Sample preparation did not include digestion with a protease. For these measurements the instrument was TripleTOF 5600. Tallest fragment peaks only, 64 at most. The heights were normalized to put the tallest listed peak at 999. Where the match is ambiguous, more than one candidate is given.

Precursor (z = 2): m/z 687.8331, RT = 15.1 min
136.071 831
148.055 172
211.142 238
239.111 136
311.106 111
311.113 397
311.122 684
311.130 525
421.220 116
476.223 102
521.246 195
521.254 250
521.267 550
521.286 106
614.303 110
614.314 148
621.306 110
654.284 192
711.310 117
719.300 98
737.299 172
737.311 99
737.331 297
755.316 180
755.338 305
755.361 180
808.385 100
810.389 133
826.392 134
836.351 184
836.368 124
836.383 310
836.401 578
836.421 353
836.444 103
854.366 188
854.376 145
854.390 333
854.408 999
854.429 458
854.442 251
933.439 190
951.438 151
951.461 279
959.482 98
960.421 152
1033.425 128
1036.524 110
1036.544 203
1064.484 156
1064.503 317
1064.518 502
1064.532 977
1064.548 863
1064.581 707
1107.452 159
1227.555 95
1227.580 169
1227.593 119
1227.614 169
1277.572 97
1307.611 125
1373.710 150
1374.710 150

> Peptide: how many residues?
13 amino acid residues.

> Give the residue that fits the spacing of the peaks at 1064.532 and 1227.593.
The distance between the peaks is 163.061, which fits the residue mass of tyrosine (Y), 163.063.

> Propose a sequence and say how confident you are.
SGDGVTHTVPIYE
Est. probability: 99%

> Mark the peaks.
| m/z | ion |
|---|---|
| 148.055 | y1 |
| 311.122 | y2 |
| 521.267 | y4 |
| 959.482 | y8 |
| 654.284 | b7 |
| 755.338 | b8 |
| 854.408 | b9 |
| 951.461 | b10 |
| 476.223 | b10++ |
| 1064.532 | b11 |
| 1227.593 | b12 |
| 614.303 | b12++ |
| 737.331 | b8-H2O |
| 836.383 | b9-H2O |
| 933.439 | b10-H2O |
| 1036.544 | a11 |